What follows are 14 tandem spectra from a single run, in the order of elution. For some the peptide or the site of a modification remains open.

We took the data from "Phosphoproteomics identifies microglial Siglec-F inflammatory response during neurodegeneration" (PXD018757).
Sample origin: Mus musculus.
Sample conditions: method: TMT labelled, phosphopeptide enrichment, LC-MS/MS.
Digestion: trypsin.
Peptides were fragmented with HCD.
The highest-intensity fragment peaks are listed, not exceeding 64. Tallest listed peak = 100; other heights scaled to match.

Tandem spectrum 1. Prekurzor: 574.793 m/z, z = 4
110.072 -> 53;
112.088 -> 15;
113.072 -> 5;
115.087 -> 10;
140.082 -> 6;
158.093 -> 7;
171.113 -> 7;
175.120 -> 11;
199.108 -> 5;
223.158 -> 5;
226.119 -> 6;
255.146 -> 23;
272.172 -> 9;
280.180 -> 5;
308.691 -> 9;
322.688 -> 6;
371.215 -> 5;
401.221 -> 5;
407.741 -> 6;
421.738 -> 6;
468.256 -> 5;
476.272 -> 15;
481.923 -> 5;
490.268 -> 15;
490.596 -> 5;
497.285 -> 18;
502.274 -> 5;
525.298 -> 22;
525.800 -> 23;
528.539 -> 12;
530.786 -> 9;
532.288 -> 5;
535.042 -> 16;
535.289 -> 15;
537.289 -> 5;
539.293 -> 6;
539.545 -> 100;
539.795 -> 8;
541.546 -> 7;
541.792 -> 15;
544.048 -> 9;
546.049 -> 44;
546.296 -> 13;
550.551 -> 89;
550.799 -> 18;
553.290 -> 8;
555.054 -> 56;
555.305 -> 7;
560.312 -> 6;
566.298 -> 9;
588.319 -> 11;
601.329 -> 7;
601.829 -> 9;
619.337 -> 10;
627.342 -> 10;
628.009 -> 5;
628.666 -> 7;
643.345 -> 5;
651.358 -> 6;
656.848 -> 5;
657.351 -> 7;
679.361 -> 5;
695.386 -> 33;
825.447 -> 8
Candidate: [TMT6plex]-RSNGPTHTS[Phospho]PTRPTPQPR (likely); else [TMT6plex]-RSNGPTHT[Phospho]SPTRPTPQPR (unlikely)
Same sequence; the site is what is uncertain.
Fragment ions for the leading candidate: 110.07 [immonium H], 112.09 [immonium R-NH3], 158.09 [y1-NH3], 175.12 [y1], 255.15 [y2-NH3], 272.17 [y2], 322.69 [b4++], 371.22 [b5++], 421.74 [b6++], 468.26 [y8-NH3++], 490.27 [b7++], 497.29 [y4], 525.30 [y9++], 525.80 [y9++ 13C], 627.34 [b4-NH3], 695.39 [y6], 825.45 [b6-NH3]

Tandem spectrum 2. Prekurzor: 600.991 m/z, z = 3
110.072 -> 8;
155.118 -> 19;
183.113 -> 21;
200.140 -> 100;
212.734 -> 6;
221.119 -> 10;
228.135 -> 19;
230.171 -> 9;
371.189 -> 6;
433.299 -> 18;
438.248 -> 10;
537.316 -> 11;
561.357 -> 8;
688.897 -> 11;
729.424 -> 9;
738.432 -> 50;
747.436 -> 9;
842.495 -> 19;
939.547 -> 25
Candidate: [Acetyl]-AGPRPVVLS[Phospho]GPSGAGK[TMT6plex] (unlikely); else [Acetyl]-AGPRPVVLSGPS[Phospho]GAGK[TMT6plex] (unlikely)
Same sequence; the site is what is uncertain.
Fragment ions for the leading candidate: 230.17 [cleaved tag], 433.30 [y2], 561.36 [y4]

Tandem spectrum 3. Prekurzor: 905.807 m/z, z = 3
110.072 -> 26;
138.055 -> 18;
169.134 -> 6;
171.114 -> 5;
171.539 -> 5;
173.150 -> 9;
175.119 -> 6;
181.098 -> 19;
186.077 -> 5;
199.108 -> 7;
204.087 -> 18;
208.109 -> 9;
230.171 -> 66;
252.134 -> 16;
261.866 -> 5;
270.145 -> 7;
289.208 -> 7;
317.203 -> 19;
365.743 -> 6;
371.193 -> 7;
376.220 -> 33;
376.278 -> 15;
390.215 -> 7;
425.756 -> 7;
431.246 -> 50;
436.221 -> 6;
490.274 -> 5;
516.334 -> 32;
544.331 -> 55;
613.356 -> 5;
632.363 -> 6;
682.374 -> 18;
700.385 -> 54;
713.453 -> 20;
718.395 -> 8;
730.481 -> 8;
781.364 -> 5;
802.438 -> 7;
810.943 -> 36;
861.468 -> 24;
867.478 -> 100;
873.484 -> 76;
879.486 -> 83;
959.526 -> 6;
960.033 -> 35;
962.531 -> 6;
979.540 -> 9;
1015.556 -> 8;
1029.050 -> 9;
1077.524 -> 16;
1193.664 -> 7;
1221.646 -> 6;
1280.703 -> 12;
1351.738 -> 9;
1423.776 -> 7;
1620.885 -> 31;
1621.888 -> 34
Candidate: [TMT6plex]-SNISS[Phospho]PVTPTAASSSSTTPTRK[TMT6plex] (probable); else [TMT6plex]-SNIS[Phospho]SPVTPTAASSSSTTPTRK[TMT6plex] (unlikely)
Same sequence; the site is what is uncertain.
Mods: a TMT 6/10/11-plex tag on the N-terminus, phosphorylation on S5 and a TMT 6/10/11-plex tag on K22; Share of listed intensity explained: 49%
Fragment ions for the leading candidate: 230.17 [cleaved tag], 252.13 [int PTA-H2O], 270.15 [int PTA], 289.21 [a1], 317.20 [b1], 365.74 [y4++], 371.19 [int TPTA], 376.28 [y1], 431.25 [b2], 516.33 [a3], 544.33 [b3], 613.36 [b4-H2O], 700.39 [b5-H3PO4], 713.45 [y4-NH3], 730.48 [y4], 802.44 [y14-NH3++], 810.94 [y14++], 861.47 [y15++], 959.53 [y17++], 1077.52 [b8-H2O], 1193.66 [y9], 1280.70 [y10], 1351.74 [y11], 1620.89 [y14], 1621.89 [y14 13C]

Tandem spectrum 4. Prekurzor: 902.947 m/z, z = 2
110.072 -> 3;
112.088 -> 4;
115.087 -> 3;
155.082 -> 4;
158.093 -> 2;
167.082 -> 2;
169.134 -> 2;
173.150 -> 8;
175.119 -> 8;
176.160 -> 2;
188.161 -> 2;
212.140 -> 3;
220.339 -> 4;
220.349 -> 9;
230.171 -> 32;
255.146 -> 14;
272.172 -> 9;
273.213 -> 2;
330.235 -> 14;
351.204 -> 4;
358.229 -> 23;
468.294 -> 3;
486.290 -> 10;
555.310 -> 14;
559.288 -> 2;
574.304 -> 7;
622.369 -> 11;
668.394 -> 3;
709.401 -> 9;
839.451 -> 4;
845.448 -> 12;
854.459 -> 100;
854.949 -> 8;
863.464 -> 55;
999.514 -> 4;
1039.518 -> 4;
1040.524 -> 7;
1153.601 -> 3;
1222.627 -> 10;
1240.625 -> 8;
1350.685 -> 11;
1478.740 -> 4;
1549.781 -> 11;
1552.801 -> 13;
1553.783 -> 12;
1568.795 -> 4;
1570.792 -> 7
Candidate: [TMT6plex]-QQS[Phospho]LGGSESPGPVPR (confident)
Mods: a TMT 6/10/11-plex tag on the N-terminus and phosphorylation on S3; Share of listed intensity explained: 33%
Fragment ions: 112.09 [immonium R-NH3], 158.09 [y1-NH3], 175.12 [y1], 230.17 [cleaved tag], 255.15 [y2-NH3], 272.17 [y2], 330.24 [a1], 351.20 [int PGPV], 358.23 [b1], 468.29 [y4], 486.29 [b2], 555.31 [b3-H3PO4], 622.37 [y6], 668.39 [b4-H3PO4], 709.40 [y7], 1039.52 [y11]

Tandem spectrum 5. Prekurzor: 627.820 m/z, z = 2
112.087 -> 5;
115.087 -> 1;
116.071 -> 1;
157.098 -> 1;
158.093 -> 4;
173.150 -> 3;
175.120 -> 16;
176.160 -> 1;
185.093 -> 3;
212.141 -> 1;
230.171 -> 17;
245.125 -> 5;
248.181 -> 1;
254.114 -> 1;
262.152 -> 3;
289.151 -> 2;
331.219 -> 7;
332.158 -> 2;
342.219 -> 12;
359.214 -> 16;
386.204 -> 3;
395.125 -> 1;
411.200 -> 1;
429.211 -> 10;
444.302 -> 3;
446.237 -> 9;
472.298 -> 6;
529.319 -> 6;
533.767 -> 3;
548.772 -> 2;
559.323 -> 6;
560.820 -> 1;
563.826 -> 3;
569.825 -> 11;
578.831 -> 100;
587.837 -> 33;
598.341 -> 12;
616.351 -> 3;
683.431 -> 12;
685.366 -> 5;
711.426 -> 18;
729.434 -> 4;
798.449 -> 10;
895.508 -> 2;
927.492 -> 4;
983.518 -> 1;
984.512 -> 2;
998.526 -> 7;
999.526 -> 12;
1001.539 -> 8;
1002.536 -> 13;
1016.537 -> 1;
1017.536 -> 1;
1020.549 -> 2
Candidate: [TMT6plex]-ELGS[Phospho]LPSSR (confident)
Mods: a TMT 6/10/11-plex tag on the N-terminus and phosphorylation on S4; Share of listed intensity explained: 63%
Fragment ions: 112.09 [immonium R-NH3], 157.10 [int PS-CO], 158.09 [y1-NH3], 175.12 [y1], 185.09 [int PS], 230.17 [cleaved tag], 245.13 [y2-NH3], 262.15 [y2], 331.22 [a1], 332.16 [y3-NH3], 359.21 [b1], 429.21 [y4-NH3], 444.30 [a2], 446.24 [y4], 472.30 [b2], 529.32 [b3], 559.32 [y5], 578.83 [parent-H3PO4++], 598.34 [b4-H3PO4], 685.37 [y7-H3PO4], 711.43 [b5-H3PO4], 798.45 [y8-H3PO4], 895.51 [b7-H3PO4]

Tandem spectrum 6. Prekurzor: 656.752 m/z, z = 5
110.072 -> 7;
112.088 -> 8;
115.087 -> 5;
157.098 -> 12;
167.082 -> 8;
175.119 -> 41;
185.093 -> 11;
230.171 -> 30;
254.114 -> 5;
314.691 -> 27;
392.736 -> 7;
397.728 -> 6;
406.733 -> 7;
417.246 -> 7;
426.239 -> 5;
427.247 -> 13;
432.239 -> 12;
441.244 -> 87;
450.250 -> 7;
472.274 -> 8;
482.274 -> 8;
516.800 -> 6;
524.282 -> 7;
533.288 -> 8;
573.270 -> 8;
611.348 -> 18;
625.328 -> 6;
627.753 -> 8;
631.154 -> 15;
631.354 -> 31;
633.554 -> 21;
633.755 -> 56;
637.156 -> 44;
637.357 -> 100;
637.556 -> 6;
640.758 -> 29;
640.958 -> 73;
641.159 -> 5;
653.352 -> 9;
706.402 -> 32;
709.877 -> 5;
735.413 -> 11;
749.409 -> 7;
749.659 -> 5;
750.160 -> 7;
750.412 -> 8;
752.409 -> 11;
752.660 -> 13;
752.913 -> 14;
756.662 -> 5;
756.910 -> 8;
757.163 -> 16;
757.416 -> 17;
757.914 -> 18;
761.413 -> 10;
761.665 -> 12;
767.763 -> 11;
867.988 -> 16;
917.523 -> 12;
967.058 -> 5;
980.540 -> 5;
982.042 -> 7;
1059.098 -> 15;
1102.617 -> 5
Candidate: [TMT6plex]-AGGGRPSS[Phospho]PSPSVVSEK[TMT6plex]EK[TMT6plex]EELER (likely); else [TMT6plex]-AGGGRPS[Phospho]SPSPSVVSEK[TMT6plex]EK[TMT6plex]EELER (unlikely); else [TMT6plex]-AGGGRPSSPS[Phospho]PSVVSEK[TMT6plex]EK[TMT6plex]EELER (unlikely)
Same sequence; the site is what is uncertain.
Fragment ions for the leading candidate: 112.09 [immonium R-NH3], 175.12 [y1], 230.17 [cleaved tag], 314.69 [b5++], 397.73 [b7-H2O++], 406.73 [b7++], 417.25 [y3], 441.24 [b8-H3PO4++], 472.27 [b4], 516.80 [y6++], 533.29 [b10-H3PO4++], 573.27 [b10-H2O++], 611.35 [b5-NH3], 625.33 [b12-H3PO4++], 637.16 [parent-H3PO4^5], 637.36 [parent-H3PO4^5 13C], 637.56 [parent-H3PO4^5 13C2], 653.35 [parent-NH3^5], 706.40 [y14+++], 735.41 [y15+++], 767.76 [y16+++], 867.99 [y10++], 917.52 [y11++], 967.06 [y12++], 1059.10 [y14++], 1102.62 [y15++]

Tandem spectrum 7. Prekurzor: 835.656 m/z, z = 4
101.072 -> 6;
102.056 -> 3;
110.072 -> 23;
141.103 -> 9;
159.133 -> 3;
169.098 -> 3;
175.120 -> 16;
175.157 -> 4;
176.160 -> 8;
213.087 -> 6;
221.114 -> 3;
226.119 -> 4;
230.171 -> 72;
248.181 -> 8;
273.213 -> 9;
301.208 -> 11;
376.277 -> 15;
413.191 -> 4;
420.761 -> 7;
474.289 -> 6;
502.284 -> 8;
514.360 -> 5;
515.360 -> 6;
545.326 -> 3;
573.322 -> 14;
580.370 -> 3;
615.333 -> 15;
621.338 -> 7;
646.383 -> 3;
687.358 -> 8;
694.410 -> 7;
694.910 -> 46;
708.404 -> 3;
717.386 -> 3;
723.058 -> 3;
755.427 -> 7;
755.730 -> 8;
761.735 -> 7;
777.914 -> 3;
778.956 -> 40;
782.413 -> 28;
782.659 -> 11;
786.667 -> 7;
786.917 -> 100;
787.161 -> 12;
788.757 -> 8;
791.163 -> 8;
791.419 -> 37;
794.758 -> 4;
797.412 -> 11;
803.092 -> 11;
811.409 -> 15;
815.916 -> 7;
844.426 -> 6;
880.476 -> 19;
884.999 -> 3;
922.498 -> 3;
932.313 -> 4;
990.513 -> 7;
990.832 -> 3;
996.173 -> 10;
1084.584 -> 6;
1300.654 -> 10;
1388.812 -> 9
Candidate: [TMT6plex]-ANSALS[Phospho]LTDTDHERK[TMT6plex]S[Phospho]DGENGFK[TMT6plex] (likely); else [TMT6plex]-ANSALSLT[Phospho]DTDHERK[TMT6plex]S[Phospho]DGENGFK[TMT6plex] (unlikely)
Same sequence; the site is what is uncertain.
Fragment ions for the leading candidate: 102.06 [immonium E], 110.07 [immonium H], 230.17 [cleaved tag], 273.21 [a1], 301.21 [b1], 376.28 [y1], 474.29 [a3], 502.28 [b3], 545.33 [a4], 573.32 [b4], 580.37 [y3], 694.41 [y4], 755.43 [b6-H3PO4], 880.48 [y6], 922.50 [y12-H3PO4++], 1084.58 [b9-H3PO4], 1300.65 [b11-H3PO4]

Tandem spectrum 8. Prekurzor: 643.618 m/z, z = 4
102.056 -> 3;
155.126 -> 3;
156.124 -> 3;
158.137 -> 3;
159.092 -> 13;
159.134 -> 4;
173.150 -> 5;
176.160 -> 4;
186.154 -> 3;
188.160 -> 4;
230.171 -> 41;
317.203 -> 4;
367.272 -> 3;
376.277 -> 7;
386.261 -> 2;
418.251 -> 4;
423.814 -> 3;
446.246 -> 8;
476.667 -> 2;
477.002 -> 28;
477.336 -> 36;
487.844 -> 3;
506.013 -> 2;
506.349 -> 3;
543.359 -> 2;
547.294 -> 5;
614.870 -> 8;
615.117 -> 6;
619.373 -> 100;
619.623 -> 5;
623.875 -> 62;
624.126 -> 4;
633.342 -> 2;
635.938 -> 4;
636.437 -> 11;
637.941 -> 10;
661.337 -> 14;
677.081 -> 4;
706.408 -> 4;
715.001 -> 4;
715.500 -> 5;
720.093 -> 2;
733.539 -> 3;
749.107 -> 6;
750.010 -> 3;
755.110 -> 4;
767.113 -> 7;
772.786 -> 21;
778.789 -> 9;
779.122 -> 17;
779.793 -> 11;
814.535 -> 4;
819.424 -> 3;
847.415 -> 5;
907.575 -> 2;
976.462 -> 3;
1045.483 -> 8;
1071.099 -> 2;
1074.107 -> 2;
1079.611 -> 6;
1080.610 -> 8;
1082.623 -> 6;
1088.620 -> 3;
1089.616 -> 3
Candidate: [TMT6plex]-SETNWES[Phospho]PK[TMT6plex]QIK[TMT6plex]K[TMT6plex] (confident)
Mods: a TMT 6/10/11-plex tag on the N-terminus, phosphorylation on S7, a TMT 6/10/11-plex tag on K9, a TMT 6/10/11-plex tag on K12 and a TMT 6/10/11-plex tag on K13; Share of listed intensity explained: 35%
Fragment ions: 102.06 [immonium E], 159.09 [immonium W], 230.17 [cleaved tag], 317.20 [b1], 367.27 [y2++], 376.28 [y1], 418.25 [a2], 423.81 [y3++], 446.25 [b2], 477.00 [y6+++], 477.34 [y6+++ 13C], 487.84 [y4++], 547.29 [b3], 633.34 [a4], 661.34 [b4], 715.00 [y6++], 715.50 [y6++ 13C], 733.54 [y2], 819.42 [a5], 847.42 [b5], 976.46 [b6], 1045.48 [b7-H3PO4]

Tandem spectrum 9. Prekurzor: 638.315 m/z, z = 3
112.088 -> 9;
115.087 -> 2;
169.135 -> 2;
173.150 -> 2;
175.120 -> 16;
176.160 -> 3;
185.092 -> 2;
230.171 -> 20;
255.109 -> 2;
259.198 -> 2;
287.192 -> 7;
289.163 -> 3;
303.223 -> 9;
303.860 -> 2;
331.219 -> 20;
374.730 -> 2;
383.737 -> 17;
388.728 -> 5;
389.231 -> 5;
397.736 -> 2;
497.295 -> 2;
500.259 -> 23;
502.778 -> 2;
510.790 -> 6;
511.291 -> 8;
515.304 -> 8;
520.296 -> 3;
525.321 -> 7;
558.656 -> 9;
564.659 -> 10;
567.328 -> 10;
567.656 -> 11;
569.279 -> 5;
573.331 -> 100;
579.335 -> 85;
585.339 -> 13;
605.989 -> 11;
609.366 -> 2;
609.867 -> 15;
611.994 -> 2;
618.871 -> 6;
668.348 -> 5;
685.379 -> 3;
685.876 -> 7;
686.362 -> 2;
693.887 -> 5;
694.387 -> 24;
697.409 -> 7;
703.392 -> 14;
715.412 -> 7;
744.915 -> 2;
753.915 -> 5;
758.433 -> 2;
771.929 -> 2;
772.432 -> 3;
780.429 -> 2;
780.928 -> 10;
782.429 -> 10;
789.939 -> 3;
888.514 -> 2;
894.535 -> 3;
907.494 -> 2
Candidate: [TMT6plex]-TPSIS[Phospho]PVRVS[Phospho]PNNR (confident)
Mods: a TMT 6/10/11-plex tag on the N-terminus, phosphorylation on S5 and phosphorylation on S10; Share of listed intensity explained: 24%
Fragment ions: 112.09 [immonium R-NH3], 175.12 [y1], 230.17 [cleaved tag], 289.16 [y2], 303.22 [a1], 331.22 [b1], 497.30 [b3-H2O], 500.26 [y4], 510.79 [y9-H3PO4++], 515.30 [b3], 525.32 [b8-H3PO4++], 569.28 [y5-H3PO4], 668.35 [y6-H3PO4], 697.41 [b5-H3PO4]

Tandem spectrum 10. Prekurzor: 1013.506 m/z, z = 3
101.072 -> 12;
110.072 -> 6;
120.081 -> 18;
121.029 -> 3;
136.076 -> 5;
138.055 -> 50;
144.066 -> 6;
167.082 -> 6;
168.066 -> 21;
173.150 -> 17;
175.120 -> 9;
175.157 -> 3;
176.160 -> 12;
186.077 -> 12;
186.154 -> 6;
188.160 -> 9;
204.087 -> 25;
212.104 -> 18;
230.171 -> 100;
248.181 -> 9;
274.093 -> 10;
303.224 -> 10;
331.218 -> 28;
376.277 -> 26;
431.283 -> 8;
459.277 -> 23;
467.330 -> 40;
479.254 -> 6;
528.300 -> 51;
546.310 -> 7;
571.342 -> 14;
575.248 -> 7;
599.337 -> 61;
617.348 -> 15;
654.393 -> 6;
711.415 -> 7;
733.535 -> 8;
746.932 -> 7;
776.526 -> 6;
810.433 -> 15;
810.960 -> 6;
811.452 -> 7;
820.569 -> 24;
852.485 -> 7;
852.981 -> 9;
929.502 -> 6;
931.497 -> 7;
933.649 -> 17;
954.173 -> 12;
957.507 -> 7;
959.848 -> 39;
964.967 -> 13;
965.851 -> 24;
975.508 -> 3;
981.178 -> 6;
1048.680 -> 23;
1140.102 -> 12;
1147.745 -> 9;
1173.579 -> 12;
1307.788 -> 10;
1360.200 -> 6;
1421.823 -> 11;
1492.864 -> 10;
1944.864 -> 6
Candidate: [TMT6plex]-TQSAPNFT[Phospho]DM[Oxidation]QANC[Carbamidomethyl]VDISK[TMT6plex]K[TMT6plex] (likely); else [TMT6plex]-TQS[Phospho]APNFTDM[Oxidation]QANC[Carbamidomethyl]VDISK[TMT6plex]K[TMT6plex] (unlikely)
Same sequence; the site is what is uncertain.
Fragment ions for the leading candidate: 101.07 [immonium Q], 120.08 [immonium F], 212.10 [int PN], 230.17 [cleaved tag], 303.22 [a1], 331.22 [b1], 376.28 [y1], 431.28 [a2], 459.28 [b2], 467.33 [y4++], 528.30 [b3-H2O], 546.31 [b3], 599.34 [b4-H2O], 617.35 [b4], 654.39 [y7++], 711.42 [y8++], 733.54 [y2], 746.93 [y9++], 810.43 [b6-H2O], 810.96 [y10++], 820.57 [y3], 933.65 [y4], 957.51 [b7-H2O], 975.51 [b7], 1048.68 [y5], 1147.75 [y6], 1173.58 [b9-H3PO4], 1307.79 [y7], 1421.82 [y8], 1492.86 [y9]

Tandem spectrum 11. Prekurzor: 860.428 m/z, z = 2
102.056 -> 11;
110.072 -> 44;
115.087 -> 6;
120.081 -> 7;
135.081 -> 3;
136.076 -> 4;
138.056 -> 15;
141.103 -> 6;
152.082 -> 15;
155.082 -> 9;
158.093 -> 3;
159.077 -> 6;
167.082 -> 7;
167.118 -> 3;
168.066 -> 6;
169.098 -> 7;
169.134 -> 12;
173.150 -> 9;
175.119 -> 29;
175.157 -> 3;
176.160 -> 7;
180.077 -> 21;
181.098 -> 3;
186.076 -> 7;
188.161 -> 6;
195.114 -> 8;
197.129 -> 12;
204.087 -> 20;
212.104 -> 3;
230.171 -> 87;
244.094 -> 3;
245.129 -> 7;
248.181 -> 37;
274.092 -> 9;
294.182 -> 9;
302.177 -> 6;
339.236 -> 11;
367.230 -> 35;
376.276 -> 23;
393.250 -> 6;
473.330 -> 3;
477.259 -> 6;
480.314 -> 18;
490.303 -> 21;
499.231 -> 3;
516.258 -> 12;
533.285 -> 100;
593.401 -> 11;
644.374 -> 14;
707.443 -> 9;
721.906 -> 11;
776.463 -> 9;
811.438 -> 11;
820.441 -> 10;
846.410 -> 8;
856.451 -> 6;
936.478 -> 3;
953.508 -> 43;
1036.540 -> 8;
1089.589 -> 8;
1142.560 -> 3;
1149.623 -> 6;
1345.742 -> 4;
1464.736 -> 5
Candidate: [TMT6plex]-HLLNS[Phospho]PTDPFNR (confident)
Mods: a TMT 6/10/11-plex tag on the N-terminus and phosphorylation on S5; Share of listed intensity explained: 47%
Fragment ions: 110.07 [immonium H], 120.08 [immonium F], 158.09 [y1-NH3], 175.12 [y1], 230.17 [cleaved tag], 339.24 [a1], 367.23 [b1], 480.31 [b2], 516.26 [y4-NH3], 533.29 [y4], 593.40 [b3], 707.44 [b4], 776.46 [b5-H3PO4], 811.44 [parent-H3PO4++], 846.41 [y7], 1089.59 [b8-H3PO4], 1142.56 [y10-H3PO4]

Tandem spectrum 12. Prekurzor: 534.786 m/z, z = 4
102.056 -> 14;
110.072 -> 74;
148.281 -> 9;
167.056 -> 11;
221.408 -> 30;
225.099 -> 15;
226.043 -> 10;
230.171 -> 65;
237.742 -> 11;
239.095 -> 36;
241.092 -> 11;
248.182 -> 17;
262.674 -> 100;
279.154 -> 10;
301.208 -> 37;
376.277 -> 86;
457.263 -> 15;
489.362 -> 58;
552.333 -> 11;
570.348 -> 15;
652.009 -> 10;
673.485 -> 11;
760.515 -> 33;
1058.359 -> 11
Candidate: [TMT6plex]-ASS[Phospho]LNENVDHSALLK[TMT6plex] (likely); else [TMT6plex]-AS[Phospho]SLNENVDHSALLK[TMT6plex] (unlikely)
Same sequence; the site is what is uncertain.
Fragment ions for the leading candidate: 102.06 [immonium E], 110.07 [immonium H], 225.10 [int HS], 230.17 [cleaved tag], 301.21 [b1], 376.28 [y1], 457.26 [b3-H3PO4], 489.36 [y2], 570.35 [b4-H3PO4], 673.49 [y4], 760.52 [y5]

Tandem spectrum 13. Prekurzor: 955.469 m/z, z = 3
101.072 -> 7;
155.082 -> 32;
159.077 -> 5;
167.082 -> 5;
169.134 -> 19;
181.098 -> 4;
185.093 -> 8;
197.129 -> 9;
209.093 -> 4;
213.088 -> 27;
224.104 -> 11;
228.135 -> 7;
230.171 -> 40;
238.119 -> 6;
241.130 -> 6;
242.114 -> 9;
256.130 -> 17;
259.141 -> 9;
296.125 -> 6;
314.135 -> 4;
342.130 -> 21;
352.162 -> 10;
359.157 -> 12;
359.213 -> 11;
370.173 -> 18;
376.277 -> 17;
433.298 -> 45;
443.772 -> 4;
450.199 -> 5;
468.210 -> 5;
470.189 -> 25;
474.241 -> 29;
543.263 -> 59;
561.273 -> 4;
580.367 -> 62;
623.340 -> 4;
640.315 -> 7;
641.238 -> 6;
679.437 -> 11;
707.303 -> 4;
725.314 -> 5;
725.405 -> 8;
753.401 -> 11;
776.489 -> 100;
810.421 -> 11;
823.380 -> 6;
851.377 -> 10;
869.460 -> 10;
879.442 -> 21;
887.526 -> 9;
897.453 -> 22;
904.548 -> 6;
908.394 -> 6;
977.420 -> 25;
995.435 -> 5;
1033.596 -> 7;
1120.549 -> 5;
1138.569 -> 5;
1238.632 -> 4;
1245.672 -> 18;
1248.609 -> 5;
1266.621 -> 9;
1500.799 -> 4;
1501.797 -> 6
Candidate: [TMT6plex]-EDS[Phospho]PLGSPGSQPGTPDEQPVFGK[TMT6plex] (confident)
Mods: a TMT 6/10/11-plex tag on the N-terminus, phosphorylation on S3 and a TMT 6/10/11-plex tag on K23; Share of listed intensity explained: 86%
Fragment ions: 101.07 [immonium Q], 155.08 [int PG], 159.08 [int GT], 167.08 [int SP-H2O], 169.13 [int PV-CO], 185.09 [int SP], 197.13 [int PV], 213.09 [int PD], 224.10 [int GSP-H2O], 230.17 [cleaved tag], 238.12 [int PGT-H2O], 242.11 [int GSP], 256.13 [int PGT], 296.13 [int TPD-H2O], 314.14 [int TPD], 342.13 [int PDE], 359.21 [b1], 370.17 [int PGSQ], 376.28 [y1], 433.30 [y2], 468.21 [int PGTPD], 470.19 [int PDEQ], 474.24 [b2], 543.26 [b3-H3PO4], 580.37 [y3], 623.34 [y9++], 640.32 [b4-H3PO4], 641.24 [b3], 679.44 [y4], 753.40 [b5-H3PO4], 776.49 [y5], 810.42 [b6-H3PO4], 823.38 [a5], 851.38 [b5], 887.53 [y6-NH3], 897.45 [b7-H3PO4], 904.55 [y6], 908.39 [b6], 977.42 [b7-H2O], 995.44 [b7], 1033.60 [y7], 1138.57 [b10-H3PO4], 1245.67 [y9], 1266.62 [b11-H3PO4], 1500.80 [y12], 1501.80 [y12 13C]

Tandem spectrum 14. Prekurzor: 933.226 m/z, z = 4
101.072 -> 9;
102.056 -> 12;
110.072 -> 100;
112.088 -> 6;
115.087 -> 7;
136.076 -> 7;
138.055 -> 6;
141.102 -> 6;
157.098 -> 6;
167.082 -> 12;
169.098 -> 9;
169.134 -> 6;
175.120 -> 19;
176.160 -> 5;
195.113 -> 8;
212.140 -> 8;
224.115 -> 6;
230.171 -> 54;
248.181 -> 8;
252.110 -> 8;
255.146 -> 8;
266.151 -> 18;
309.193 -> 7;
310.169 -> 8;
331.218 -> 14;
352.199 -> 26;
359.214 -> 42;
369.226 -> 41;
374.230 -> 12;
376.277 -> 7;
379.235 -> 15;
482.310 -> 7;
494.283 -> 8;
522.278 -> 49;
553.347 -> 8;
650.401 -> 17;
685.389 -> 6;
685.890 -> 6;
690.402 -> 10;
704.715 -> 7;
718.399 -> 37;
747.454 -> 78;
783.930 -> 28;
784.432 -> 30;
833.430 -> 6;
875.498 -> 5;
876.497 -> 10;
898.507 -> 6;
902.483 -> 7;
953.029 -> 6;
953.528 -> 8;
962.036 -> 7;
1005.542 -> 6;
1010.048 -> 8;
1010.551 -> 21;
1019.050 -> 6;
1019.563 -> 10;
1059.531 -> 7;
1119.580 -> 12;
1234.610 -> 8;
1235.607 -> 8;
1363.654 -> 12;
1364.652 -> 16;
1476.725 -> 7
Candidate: [TMT6plex]-EYPVPSLPTRQS[Phospho]PLQNHLEDNEEPPALPPR (probable)
Mods: a TMT 6/10/11-plex tag on the N-terminus and phosphorylation on S12; Share of listed intensity explained: 84%
Fragment ions: 101.07 [immonium Q], 102.06 [immonium E], 110.07 [immonium H], 112.09 [immonium R-NH3], 136.08 [immonium Y], 141.10 [int PA-CO], 169.10 [int PA], 175.12 [y1], 195.11 [int PP], 224.12 [int NH-CO], 230.17 [cleaved tag], 252.11 [int NH], 255.15 [y2-NH3], 266.15 [int PPA], 331.22 [a1], 352.20 [y3-NH3], 359.21 [b1], 369.23 [y3], 374.23 [y7++], 379.24 [int PPAL], 482.31 [y4], 494.28 [a2], 522.28 [b2], 553.35 [y5], 650.40 [y6], 685.39 [b10++], 685.89 [b10++ 13C], 690.40 [a4], 718.40 [b4], 747.45 [y7], 783.93 [b12-H3PO4++], 784.43 [b12-H3PO4++ 13C], 876.50 [y8], 902.48 [b6], 953.03 [b15-H3PO4++], 953.53 [b15-H3PO4++ 13C], 1005.54 [y9], 1010.05 [b16-H3PO4++], 1119.58 [y10], 1234.61 [y11], 1235.61 [y11 13C], 1363.65 [y12], 1364.65 [y12 13C], 1476.73 [y13]